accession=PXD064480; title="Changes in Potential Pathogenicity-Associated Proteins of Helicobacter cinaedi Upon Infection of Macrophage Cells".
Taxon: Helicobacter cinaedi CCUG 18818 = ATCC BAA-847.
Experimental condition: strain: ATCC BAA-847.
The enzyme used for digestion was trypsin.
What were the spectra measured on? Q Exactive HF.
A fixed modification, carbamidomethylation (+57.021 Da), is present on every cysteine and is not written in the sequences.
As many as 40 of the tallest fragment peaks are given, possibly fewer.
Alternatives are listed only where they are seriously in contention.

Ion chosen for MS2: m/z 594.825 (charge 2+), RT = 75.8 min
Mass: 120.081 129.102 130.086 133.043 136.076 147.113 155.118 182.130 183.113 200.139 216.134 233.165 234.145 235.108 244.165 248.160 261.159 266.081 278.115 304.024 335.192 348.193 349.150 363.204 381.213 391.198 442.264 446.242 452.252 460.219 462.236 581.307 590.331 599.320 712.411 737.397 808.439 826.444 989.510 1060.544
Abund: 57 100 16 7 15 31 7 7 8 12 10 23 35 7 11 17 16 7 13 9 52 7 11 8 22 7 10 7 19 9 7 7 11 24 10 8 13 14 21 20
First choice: KAYNIFAFSK
How sure: 99%
Next best: none found
Calculated monoisotopic mass: 1187.6339 Da
Cleavages seen: 9 of 9
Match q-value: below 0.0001
Order taken from the database: none
Peaks accounted for: 120.08 -> F immonium | 129.10 -> y1-H2O | 130.09 -> y1-NH3 | 136.08 -> Y immonium | 147.11 -> y1 | 182.13 -> b2-H2O | 183.11 -> b2-NH3 | 200.14 -> b2 | 216.13 -> y2-H2O | 233.17 -> int IF-CO | 234.15 -> y2 | 235.11 -> int AY | 261.16 -> int IF | 278.12 -> int YN | 348.19 -> y6-NH3 2+ | 349.15 -> int AYN | 363.20 -> b3 | 381.21 -> y3 | 391.20 -> int YNI | 446.24 -> int NIFA | 452.25 -> y4 | 460.22 -> b4-NH3 | 462.24 -> int AYNI | 581.31 -> y5-H2O | 590.33 -> b5 | 599.32 -> y5 | 712.41 -> y6 | 737.40 -> b6 | 808.44 -> b7 | 826.44 -> y7 | 989.51 -> y8 | 1060.54 -> y9